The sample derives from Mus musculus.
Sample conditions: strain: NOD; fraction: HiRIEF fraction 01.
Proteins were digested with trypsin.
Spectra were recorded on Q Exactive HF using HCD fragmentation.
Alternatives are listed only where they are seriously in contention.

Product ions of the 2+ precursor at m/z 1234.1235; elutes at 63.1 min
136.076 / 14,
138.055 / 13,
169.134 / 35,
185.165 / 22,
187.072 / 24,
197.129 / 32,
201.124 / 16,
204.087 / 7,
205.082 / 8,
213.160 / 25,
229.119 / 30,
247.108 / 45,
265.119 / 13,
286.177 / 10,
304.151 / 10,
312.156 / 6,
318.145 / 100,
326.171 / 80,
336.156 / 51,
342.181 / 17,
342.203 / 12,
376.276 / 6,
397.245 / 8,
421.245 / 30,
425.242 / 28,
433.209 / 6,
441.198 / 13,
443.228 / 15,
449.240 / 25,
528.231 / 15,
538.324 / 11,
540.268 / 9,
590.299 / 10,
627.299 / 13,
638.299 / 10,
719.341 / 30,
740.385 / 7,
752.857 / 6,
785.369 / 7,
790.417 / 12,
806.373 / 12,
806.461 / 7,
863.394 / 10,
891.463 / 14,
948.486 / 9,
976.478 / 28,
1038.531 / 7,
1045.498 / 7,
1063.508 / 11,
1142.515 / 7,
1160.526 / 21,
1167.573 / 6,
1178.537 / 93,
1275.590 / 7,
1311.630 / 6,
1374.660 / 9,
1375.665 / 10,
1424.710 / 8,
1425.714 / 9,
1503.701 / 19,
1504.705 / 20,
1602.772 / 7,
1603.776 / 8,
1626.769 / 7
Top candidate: YTALPPFTFESGISDPVEVIVEG
Certainty: high, 99%
Modifications: none
Elemental formula: C115H171N23O37
Backbone bonds with an ion: 12 of 22
Precursor neutral mass: 2466.232 Da
Peak annotations: 136.08 = immonium Y; 187.07 = y2-H2O; 205.08 = y2; 247.11 = b2-H2O; 265.12 = b2; 286.18 = int. TAL; 304.15 = y3; 312.16 = int. DPV; 318.15 = b3-H2O; 326.17 = int. PVE; 336.16 = b3; 342.18 = int. PPF; 342.20 = int. EVI; 421.25 = a4; 425.24 = int. PVEV; 441.20 = int. DPVE; 443.23 = int. PPFT; 449.24 = b4; 538.32 = int. PVEVI; 590.30 = int. PPFTF; 719.34 = int. PPFTFE; 790.42 = b7; 891.46 = b8; 1038.53 = b9; 1167.57 = b10; 1311.63 = b12; 1424.71 = b13; 1425.71 = b13 iso1; 1626.77 = b15